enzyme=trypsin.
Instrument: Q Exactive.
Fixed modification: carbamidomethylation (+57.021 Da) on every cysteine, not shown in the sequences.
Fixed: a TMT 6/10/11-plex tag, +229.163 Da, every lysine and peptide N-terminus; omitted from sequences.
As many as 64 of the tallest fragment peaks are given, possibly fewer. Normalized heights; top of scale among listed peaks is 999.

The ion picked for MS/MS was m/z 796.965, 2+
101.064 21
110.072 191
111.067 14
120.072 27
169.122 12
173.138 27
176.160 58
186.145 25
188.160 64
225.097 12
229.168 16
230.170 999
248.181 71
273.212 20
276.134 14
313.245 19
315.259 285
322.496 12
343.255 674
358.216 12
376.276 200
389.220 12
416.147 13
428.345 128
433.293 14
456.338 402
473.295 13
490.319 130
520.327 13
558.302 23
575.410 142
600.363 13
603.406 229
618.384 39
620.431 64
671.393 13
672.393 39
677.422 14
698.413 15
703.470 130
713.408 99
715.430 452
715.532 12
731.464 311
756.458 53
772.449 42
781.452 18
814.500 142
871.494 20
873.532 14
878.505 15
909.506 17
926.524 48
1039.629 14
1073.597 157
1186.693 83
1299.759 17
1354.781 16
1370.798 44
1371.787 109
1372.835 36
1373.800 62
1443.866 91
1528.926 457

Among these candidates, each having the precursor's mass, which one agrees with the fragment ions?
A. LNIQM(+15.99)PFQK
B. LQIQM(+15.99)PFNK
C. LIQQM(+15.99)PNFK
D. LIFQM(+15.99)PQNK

D, namely LIFQM(+15.99)PQNK. Matched b and y ions: 2 for A, 3 for B, 3 for C and 10 for D.

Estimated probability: 0.99
Ions assigned: 230.170 -> cleaved tag; 276.134 -> int. FQ; 315.259 -> a1; 343.255 -> b1; 358.216 -> y4 2+; 376.276 -> y1; 389.220 -> int. IFQ; 428.345 -> a2; 456.338 -> b2; 473.295 -> y2-NH3; 490.319 -> y2; 575.410 -> a3; 600.363 -> y3-H2O; 603.406 -> b3; 618.384 -> y3; 703.470 -> a4; 715.430 -> y4; 731.464 -> b4; 814.500 -> b5-CH4SO; 878.505 -> b5; 926.524 -> y6-CH4SO; 1073.597 -> y7-CH4SO